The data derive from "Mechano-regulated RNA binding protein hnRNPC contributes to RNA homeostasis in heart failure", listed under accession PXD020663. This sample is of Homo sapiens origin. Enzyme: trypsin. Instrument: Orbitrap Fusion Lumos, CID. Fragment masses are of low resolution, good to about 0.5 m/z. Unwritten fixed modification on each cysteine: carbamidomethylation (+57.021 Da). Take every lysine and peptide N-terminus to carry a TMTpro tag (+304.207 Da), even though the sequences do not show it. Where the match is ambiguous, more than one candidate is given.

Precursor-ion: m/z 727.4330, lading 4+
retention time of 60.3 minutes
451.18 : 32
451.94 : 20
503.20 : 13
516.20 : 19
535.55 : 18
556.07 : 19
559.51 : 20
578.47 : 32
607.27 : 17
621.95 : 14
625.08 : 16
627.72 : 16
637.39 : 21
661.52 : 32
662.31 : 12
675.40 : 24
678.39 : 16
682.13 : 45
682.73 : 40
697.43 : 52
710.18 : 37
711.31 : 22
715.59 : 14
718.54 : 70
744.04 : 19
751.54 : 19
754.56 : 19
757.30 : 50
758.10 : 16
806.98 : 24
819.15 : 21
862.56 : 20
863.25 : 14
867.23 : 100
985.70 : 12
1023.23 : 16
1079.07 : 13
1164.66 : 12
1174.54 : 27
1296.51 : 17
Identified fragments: 451.18 y1, 503.20 y9^3, 559.51 b7^2, 578.47 y11^3, 637.39 y3, 661.52 b3, 697.43 y8^2, 757.30 b11^2, 806.98 b12^2, 862.56 y6, 867.23 y11^2, 1023.23 b13^2, 1174.54 b8
Likeliest peptide: EVQLQQSGPELVKPGASVK 0.90
PTMs: only the fixed ones | Error: -1.0 ppm | Cleavages seen: 9 of 18 | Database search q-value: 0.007 | Measured neutral mass: 2905.703 Da | Order not shown by the fragments: E1-Q3, L4-S7, P9-E10, P14-A16, S17-V18